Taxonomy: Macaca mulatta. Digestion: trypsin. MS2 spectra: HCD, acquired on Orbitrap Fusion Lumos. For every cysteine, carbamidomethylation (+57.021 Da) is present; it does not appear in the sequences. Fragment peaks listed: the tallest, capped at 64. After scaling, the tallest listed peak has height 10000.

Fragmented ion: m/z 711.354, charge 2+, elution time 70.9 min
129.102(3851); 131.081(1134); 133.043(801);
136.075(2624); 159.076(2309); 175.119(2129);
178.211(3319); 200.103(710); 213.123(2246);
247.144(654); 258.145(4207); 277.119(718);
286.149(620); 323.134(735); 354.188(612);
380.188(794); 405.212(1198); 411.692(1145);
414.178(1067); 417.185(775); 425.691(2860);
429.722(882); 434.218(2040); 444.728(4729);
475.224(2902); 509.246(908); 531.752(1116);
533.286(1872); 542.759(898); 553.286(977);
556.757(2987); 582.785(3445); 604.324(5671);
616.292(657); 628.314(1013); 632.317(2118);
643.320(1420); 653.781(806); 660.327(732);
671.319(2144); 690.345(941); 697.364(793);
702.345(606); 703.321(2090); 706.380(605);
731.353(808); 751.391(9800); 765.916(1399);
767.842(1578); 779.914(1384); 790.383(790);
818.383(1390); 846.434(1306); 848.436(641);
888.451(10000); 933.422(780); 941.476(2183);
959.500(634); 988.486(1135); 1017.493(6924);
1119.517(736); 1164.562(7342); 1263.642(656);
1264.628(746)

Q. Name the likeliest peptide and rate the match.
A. SAVFEHFAVMQR
Estimated confidence: 99%

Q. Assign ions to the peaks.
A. 131.081 a2, 159.076 b2, 175.119 y1, 247.144 internal-VF, 258.145 b3, 277.119 internal-FE, 286.149 y2-NH3, 405.212 b4, 414.178 internal-FEH, 434.218 y3, 444.728 y7^2, 509.246 y8^2, 533.286 y4, 582.785 y9^2, 604.324 y5, 632.317 y10^2, 643.320 a6, 671.319 b6, 702.345 prec-H2O^2, 751.391 y6, 790.383 a7, 818.383 b7, 888.451 y7, 988.486 b9, 1017.493 y8, 1164.562 y9

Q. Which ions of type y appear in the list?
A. y1, y3, y4, y5, y6, y7, y8, y9 and y10.

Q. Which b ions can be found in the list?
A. b2, b3, b4, b6, b7 and b9.

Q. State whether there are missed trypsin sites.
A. None.